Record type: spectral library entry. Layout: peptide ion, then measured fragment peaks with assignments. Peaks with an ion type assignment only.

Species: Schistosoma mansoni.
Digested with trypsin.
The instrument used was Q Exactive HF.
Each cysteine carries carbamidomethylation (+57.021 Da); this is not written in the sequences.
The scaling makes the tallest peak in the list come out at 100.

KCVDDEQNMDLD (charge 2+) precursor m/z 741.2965
104.053, 25 <imm. M>;
229.118, 28 <y2-H2O>;
246.090, 14 <internal NM>;
247.128, 14 <y2>;
258.109, 9 <internal EQ>;
375.132, 8 <internal CVD>;
388.201, 12 <b3>;
503.229, 11 <b4>;
618.256, 42 <b5>;
747.296, 36 <b6>;
857.344, 25 <b7-H2O>;
875.359, 52 <b7>;
972.373, 14 <b8-NH3>;
989.392, 49 <b8>;
1235.462, 100 <b10>
How sure: confident, 99%

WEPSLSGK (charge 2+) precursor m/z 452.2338
102.055, 8 <imm. E>;
129.102, 21 <y1-H2O>;
130.086, 8 <y1-NH3>;
147.113, 12 <y1>;
187.107, 9 <y2-NH3>;
288.134, 14 <a2>;
291.166, 18 <y3>;
316.129, 9 <b2>;
404.250, 11 <y4>;
491.284, 15 <y5>;
570.326, 7 <y6-H2O>;
588.335, 100 <y6>;
699.367, 14 <y7-H2O>;
717.377, 7 <y7>
How sure: fairly confident, 90%

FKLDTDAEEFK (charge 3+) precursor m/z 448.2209
102.055, 15 <imm. E>;
120.081, 100 <imm. F>;
129.102, 73 <y1-H2O>;
130.086, 24 <y1-NH3>;
147.113, 32 <y1>;
186.123, 17 <b3-H2O^2>;
276.171, 12 <b2>;
294.180, 28 <y2>;
330.129, 3 <internal AEE>;
405.213, 15 <y3-H2O>;
423.222, 5 <y3>;
458.262, 3 <internal KLDT>;
504.281, 3 <b4>;
534.257, 7 <y4-H2O>;
552.263, 8 <y4>;
623.303, 18 <y5>;
738.333, 4 <y6>
How sure: confident, 99%

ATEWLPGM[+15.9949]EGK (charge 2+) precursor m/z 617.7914
86.097, 20 <imm. L/I>;
102.055, 12 <imm. E>;
129.102, 8 <y1-H2O>;
130.086, 1 <y1-NH3>;
145.096, 6 <a2>;
147.113, 3 <y1>;
155.081, 18 <b2-H2O>;
159.091, 15 <imm. W>;
173.092, 8 <b2>;
203.102, 2 <internal TE-CO>;
204.134, 4 <y2>;
213.086, 1 <internal TE-H2O>;
231.097, 2 <internal TE>;
268.164, 2 <internal LPG>;
272.175, 3 <internal WL-CO>;
284.123, 21 <b3-H2O>;
288.135, 4 <internal EW-CO>;
298.118, 4 <internal EW-H2O>;
300.169, 1 <internal WL>;
302.116, 5 <internal PGM[+15.9949]>;
302.134, 8 <b3>;
316.129, 9 <internal EW>;
399.165, 1 <internal TEW-H2O>;
416.216, 2 <y4-CH4SO>;
417.177, 2 <internal TEW>;
431.159, 6 <internal PGM[+15.9949]E>;
460.219, 5 <a4>;
470.201, 2 <b4-H2O>;
473.234, 5 <y5-CH4SO>;
480.212, 2 <y4>;
488.180, 2 <internal PGM[+15.9949]EG>;
488.216, 6 <b4>;
537.234, 6 <y5>;
570.286, 72 <y6-CH4SO>;
634.284, 100 <y6>;
683.370, 13 <y7-CH4SO>;
747.370, 20 <y7>;
933.451, 7 <y8>;
1062.496, 2 <y9>
How sure: confident, 99%